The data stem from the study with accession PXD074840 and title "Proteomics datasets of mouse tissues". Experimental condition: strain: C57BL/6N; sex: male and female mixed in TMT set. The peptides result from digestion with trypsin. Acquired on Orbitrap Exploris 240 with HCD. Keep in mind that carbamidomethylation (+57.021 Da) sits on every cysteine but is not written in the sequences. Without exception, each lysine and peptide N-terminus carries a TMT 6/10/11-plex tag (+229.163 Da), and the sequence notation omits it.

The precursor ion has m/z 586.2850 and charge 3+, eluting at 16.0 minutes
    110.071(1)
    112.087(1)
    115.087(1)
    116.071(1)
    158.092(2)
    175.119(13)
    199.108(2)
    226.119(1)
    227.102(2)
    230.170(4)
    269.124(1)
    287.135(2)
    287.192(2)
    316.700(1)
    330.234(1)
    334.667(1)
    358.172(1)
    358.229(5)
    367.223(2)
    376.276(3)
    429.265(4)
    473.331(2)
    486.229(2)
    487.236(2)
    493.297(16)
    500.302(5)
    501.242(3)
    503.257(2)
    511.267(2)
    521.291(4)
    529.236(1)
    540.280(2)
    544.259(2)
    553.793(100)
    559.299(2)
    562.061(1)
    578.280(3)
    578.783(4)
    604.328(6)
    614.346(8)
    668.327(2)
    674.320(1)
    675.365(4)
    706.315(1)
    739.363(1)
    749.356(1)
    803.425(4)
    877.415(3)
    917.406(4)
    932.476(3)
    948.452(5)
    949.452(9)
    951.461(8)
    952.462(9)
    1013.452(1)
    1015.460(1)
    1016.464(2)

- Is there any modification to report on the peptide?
  The answer is no.

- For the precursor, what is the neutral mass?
  First m/z − 1.00728, then × 3: 1755.833 Da.

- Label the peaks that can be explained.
  - imm. R-NH3, 112.087
- y1-NH3, 158.092
- y1, 175.119
- whole tag, 230.170
- b1, 287.192
- a2, 330.234
- b2, 358.229
- b3, 429.265
- b4, 500.302
- y4, 559.299
- b5, 614.346
- y5, 674.320
- y7, 917.406

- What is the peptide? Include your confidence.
  GAAANPENEDQQQR
How sure: 99%
Could also be: none close

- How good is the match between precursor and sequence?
  Theory gives m/z 586.2852; the error is then -0.4 ppm.

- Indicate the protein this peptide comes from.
  Talin-2 (Tln2, Q71LX4), residues 880 to 893.